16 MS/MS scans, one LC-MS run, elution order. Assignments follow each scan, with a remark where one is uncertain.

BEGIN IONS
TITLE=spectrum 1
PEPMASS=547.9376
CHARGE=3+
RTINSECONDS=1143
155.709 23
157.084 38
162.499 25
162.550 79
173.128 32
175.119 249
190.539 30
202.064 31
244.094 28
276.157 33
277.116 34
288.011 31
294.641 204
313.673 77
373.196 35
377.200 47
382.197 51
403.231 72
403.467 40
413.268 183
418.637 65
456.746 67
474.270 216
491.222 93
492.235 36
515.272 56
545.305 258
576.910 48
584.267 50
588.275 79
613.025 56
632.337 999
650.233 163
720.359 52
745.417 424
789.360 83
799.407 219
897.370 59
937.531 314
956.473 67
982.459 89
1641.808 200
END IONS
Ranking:
1. RKQSS(ph)TEISAAVER, tentative, 50%
2. RKQS(ph)STEISAAVER, tentative, 40%
3. RKQSST(ph)EISAAVER, speculative, 5%
The doubt is over which residue is modified.
Ion assignments (top candidate):
632.34 → y6+
745.42 → y7+
545.31 → y5+
175.12 → y1+
799.41 → b7-H3PO4+
474.27 → y4+
1641.81 → precursor+
413.27 → b3+
403.23 → y3+
456.75 → b8-H3PO4++
897.37 → b7+
515.27 → precursor-H3PO4+++

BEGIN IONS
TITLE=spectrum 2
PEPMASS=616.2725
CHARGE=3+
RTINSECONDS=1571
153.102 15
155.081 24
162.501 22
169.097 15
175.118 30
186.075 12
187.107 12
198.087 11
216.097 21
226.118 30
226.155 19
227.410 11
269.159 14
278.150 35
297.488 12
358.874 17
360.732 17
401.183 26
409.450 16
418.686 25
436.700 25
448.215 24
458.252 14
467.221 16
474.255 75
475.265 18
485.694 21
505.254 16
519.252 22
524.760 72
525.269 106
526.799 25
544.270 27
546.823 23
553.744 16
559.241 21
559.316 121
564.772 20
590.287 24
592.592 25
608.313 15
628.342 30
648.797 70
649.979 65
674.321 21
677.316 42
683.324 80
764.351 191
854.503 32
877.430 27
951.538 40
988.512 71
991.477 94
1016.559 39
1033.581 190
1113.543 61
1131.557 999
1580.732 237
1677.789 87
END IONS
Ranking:
1. APGASPS(ph)AHNISSAAGTDR, fair, 65%
2. APGAS(ph)PSAHNISSAAGTDR, speculative, 35%
The doubt is over which residue is modified.
Ion assignments (top candidate):
1580.73 → y17-H3PO4+
764.35 → y8+
991.48 → y10+
1677.79 → y18-H3PO4+
683.32 → y14-H3PO4++
677.32 → y7+
175.12 → y1+
226.12 → b3+
877.43 → y9+
436.70 → b10-H3PO4++
592.59 → y18+++
590.29 → y6+
448.22 → y4+
519.25 → y5+
485.69 → b10++
216.10 → y4-NH3++
564.77 → y11++
169.10 → b2+

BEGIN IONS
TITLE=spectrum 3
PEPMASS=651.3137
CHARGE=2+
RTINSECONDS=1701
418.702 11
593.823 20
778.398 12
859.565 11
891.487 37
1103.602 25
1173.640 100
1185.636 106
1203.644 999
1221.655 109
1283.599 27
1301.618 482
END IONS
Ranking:
1. RS(ph)SLSGLTSGTR, speculative, 30%
2. RSS(ph)LSGLTSGTR, speculative, 30%
The doubt is over which residue is modified.
Ion assignments (top candidate):
1301.62 → precursor+
891.49 → y9+
778.40 → y8+

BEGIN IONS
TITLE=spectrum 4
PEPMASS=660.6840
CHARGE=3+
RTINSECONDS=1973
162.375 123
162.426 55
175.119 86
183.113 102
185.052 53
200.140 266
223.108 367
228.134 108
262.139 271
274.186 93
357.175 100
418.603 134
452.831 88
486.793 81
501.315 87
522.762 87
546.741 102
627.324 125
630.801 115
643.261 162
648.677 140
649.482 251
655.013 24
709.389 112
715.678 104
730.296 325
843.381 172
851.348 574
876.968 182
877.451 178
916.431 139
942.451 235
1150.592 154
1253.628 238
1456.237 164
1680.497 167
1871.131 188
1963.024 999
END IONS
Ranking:
1. QVGNVTKPTIVISHEDDK, good, 90%
Ion assignments:
730.30 → y6+
262.14 → y2+
200.14 → a2+
1253.63 → y11+
942.45 → y8+
876.97 → y16++
843.38 → y7+
643.26 → y5+
627.32 → y11++
709.39 → b7-H2O+
228.13 → b2+
655.01 → precursor-NH3+++

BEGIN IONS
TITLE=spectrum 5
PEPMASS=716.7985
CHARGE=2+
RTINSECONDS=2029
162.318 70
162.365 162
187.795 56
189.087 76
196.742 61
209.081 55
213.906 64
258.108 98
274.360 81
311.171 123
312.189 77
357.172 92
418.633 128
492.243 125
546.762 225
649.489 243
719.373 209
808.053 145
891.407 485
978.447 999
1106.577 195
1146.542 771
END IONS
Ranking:
1. STS(ph)VSGDINTSER, good, 95%
Ion assignments:
978.45 → y9+
1146.54 → y11-H3PO4+
891.41 → y8+
719.37 → y6+
492.24 → y4+
258.11 → b3-H3PO4+
357.17 → b4-H3PO4+
189.09 → b2+

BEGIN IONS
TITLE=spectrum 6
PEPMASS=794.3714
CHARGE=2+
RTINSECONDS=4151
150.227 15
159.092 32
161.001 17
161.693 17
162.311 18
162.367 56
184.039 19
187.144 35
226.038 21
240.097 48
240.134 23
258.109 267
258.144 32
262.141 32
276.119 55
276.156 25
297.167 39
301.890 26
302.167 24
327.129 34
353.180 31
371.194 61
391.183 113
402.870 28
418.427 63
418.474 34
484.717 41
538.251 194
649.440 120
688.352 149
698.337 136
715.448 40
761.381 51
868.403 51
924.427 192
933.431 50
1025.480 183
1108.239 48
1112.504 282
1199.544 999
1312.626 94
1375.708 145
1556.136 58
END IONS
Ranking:
1. SSTLSSTESAVFDEK, firm, 99%
Ion assignments:
1199.54 → y11+
1112.50 → y10+
258.11 → b3-H2O+
538.25 → y4+
924.43 → y8+
1025.48 → y9+
698.34 → y13-H2O++
391.18 → y3+
1312.63 → y12+
371.19 → b4-H2O+
276.12 → b3+
258.14 → y2-H2O+
276.16 → y2+

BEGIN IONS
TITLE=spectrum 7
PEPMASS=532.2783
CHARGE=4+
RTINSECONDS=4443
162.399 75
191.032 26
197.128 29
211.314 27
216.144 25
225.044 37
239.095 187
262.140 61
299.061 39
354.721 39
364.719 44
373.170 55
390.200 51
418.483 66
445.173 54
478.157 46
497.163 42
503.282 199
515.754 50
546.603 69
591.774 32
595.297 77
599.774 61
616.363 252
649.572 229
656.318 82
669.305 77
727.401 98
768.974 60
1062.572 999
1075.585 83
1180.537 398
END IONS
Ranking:
1. YRGEYKDNATLAQLLQDK, good, 90%
Ion assignments:
1180.54 → b10-H2O+
616.36 → y5+
503.28 → y4+
727.40 → y6-NH3+
656.32 → b11++
669.31 → b5+
262.14 → y2+
599.77 → b10++
373.17 → y3-NH3+
390.20 → y3+

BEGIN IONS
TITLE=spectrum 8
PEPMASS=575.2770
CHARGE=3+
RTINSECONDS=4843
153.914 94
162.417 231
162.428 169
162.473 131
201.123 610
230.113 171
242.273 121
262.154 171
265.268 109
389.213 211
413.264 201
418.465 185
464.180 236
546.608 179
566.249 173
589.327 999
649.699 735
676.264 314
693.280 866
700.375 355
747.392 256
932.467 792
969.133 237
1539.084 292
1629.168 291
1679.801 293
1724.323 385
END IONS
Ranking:
1. TQYDNAVDDLSLNAGK, good, 90%
Ion assignments:
589.33 → y6+
693.28 → b6+
932.47 → y9+
676.26 → b6-NH3+
389.21 → y4+
230.11 → b2+

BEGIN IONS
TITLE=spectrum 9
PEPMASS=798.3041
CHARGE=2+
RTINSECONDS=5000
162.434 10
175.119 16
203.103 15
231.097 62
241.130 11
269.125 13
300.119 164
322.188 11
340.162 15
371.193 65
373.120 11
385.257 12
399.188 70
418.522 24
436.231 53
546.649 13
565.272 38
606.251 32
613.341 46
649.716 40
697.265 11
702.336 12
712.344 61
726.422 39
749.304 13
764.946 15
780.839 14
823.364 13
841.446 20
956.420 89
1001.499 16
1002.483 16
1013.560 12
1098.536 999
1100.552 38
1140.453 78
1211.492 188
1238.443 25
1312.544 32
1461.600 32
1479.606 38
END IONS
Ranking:
1. GAGTAS(ph)DDEFENFR, firm, 99%
Ion assignments:
1211.49 → y10-H3PO4+
956.42 → y7+
1140.45 → y9-H3PO4+
712.34 → y5+
436.23 → y3+
565.27 → y4+
606.25 → y10-H3PO4++
1312.54 → y11-H3PO4+
1238.44 → y9+
175.12 → y1+
340.16 → b5-H2O+
823.36 → y6-H2O+
269.13 → b4-H2O+
322.19 → y2+

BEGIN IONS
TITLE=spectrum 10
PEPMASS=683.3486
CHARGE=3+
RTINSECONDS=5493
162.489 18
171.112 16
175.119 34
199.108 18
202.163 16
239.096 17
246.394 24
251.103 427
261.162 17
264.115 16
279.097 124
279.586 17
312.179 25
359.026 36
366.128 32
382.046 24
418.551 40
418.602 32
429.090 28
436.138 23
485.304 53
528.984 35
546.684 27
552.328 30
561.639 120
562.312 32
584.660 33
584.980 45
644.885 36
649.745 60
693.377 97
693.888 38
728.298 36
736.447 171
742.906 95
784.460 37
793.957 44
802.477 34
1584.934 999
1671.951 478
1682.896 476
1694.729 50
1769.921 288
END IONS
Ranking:
1. DYSPTVNVLRS(ph)PITIHR, good, 90%
Ion assignments:
1584.93 → y14-H3PO4+
1671.95 → y15-H3PO4+
1682.90 → y14+
251.10 → a2+
1769.92 → y15+
736.45 → y6+
279.10 → b2+
561.64 → y14+++
693.38 → y11++
742.91 → y12++
175.12 → y1+
366.13 → b3+
312.18 → y2+
199.11 → int(PT)
171.11 → int(PT-CO)

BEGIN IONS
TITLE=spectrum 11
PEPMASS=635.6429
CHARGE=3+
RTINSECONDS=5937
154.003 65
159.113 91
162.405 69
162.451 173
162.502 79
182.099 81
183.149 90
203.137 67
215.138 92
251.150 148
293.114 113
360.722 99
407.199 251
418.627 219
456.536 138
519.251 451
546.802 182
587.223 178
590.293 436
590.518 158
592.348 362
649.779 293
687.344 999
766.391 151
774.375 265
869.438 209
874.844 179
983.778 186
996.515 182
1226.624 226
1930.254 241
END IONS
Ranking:
1. LHLDLYNFDSPAAEGSR, good, 90%
Ion assignments:
687.34 → y7+
519.25 → y5+
590.29 → y6+
592.35 → b5+
774.38 → y8+
869.44 → b7+
251.15 → b2+

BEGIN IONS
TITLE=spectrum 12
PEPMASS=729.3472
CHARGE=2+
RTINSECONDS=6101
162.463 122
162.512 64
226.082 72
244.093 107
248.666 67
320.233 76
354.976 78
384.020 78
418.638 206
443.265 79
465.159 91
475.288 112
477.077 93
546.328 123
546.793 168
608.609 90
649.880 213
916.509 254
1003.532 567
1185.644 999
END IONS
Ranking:
1. S(ph)SSLSDAALAGLASK, speculative, 35%
2. SS(ph)SLSDAALAGLASK, speculative, 30%
3. SSS(ph)LSDAALAGLASK, speculative, 25%
The doubt is over which residue is modified.
Ion assignments (top candidate):
1185.64 → y13-H2O+
1003.53 → y11+
916.51 → y10+
546.33 → y6+
475.29 → y5+
244.09 → b3-H3PO4+

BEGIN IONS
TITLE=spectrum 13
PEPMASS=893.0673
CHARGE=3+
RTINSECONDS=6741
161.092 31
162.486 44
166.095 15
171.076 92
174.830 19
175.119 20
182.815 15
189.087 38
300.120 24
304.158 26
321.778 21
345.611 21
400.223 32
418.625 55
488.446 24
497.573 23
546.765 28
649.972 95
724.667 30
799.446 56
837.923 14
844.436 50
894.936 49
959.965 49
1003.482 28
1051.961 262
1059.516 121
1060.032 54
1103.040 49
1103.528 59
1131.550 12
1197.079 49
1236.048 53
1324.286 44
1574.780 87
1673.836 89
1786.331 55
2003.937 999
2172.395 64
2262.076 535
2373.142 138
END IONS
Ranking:
1. STEGSISEDVFTESELS(ph)PIREER, fair, 75%
2. STEGSISEDVFTES(ph)ELSPIREER, speculative, 15%
3. STEGSISEDVFT(ph)ESELSPIREER, speculative, 5%
The doubt is over which residue is modified.
Ion assignments (top candidate):
2262.08 → y20-H3PO4+
1051.96 → y17++
1059.52 → y18-H3PO4++
171.08 → b2-H2O+
1673.84 → y14-H3PO4+
1574.78 → y13-H3PO4+
799.45 → y6+
1236.05 → y21-H2O++
1103.04 → y19-H3PO4++
894.94 → y15-H3PO4++
189.09 → b2+
400.22 → y6++
161.09 → a2+
304.16 → y2+
300.12 → b3-H2O+
175.12 → y1+
1131.55 → y20-H3PO4++

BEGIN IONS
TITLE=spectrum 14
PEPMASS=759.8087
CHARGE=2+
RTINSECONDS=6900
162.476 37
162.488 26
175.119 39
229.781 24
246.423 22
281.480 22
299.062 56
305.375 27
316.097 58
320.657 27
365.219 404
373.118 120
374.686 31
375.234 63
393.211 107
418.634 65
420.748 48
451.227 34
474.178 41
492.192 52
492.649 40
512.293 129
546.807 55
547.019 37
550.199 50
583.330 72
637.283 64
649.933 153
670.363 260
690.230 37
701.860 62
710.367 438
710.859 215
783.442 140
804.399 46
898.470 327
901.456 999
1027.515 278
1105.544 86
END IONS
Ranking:
1. S(ph)MDGFPEQLC(cam)VR, good, 90%
Ion assignments:
901.46 → y7+
373.12 → b4-H3PO4+
1105.54 → y9+
316.10 → b3-H3PO4+
804.40 → y6+
175.12 → y1+
451.23 → y7++

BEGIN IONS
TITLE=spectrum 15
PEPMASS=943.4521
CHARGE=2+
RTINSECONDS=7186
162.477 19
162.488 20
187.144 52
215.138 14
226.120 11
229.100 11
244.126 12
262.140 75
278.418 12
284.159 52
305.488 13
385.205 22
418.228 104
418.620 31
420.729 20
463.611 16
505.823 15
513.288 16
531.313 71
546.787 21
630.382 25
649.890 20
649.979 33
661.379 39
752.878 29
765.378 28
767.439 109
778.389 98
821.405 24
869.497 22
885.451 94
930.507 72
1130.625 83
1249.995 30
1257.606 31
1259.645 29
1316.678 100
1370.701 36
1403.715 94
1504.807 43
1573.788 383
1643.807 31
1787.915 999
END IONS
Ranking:
1. TLS(ph)TSGESLYHVLGVDK, good, 90%
Ion assignments:
1573.79 → y15-H3PO4+
767.44 → y7+
418.23 → y4+
1316.68 → y12+
1403.72 → y13+
1130.63 → y10+
262.14 → y2+
930.51 → y8+
531.31 → y5+
187.14 → a2+
284.16 → b3-H3PO4+
1370.70 → b13-H3PO4+
1257.61 → b12-H3PO4+
752.88 → y14++
1259.65 → y11+
630.38 → y6+
821.41 → b16-H3PO4++
385.21 → b4-H3PO4+
513.29 → y9-H2O++
215.14 → b2+
244.13 → y2-H2O+

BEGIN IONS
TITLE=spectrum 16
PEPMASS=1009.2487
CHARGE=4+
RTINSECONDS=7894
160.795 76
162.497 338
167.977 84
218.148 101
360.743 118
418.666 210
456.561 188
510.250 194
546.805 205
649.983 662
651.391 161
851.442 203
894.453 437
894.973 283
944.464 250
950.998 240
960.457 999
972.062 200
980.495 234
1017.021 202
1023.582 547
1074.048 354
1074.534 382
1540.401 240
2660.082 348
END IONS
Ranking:
1. (pyro)-QKDVKPKPTSIDDS(ph)TALDMLSSDFSAVAPVKPSAPEAK, speculative, 35%
2. (pyro)-QKDVKPKPTSIDDST(ph)ALDMLSSDFSAVAPVKPSAPEAK, speculative, 15%
3. (pyro)-QKDVKPKPTS(ph)IDDSTALDMLSSDFSAVAPVKPSAPEAK, speculative, 5%
The doubt is over which residue is modified.
Ion assignments (top candidate):
1023.58 → y10+
894.45 → y18++
1074.05 → y21++
944.46 → b17++
951.00 → y19++
546.81 → b10++
218.15 → y2+

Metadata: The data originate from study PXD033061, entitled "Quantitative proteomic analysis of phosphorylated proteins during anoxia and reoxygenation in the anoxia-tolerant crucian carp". The sample was obtained from Carassius carassius. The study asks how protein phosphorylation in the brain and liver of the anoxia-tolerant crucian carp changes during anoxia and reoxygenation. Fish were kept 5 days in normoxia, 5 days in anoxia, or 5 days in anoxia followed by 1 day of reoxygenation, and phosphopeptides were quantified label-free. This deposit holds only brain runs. Brain tissue lysed, acetone-precipitated, reduced, alkylated and trypsin-digested; phosphopeptides enriched on TiO2; nano-LC C18 50 cm, 180 min gradient; Q Exactive data-dependent top-10 HCD, label-free quantitation. Sample details: material: brain; extract: phosphopeptides (TiO2 enrichment). enzyme=trypsin. Mass spectrometer used: Q Exactive.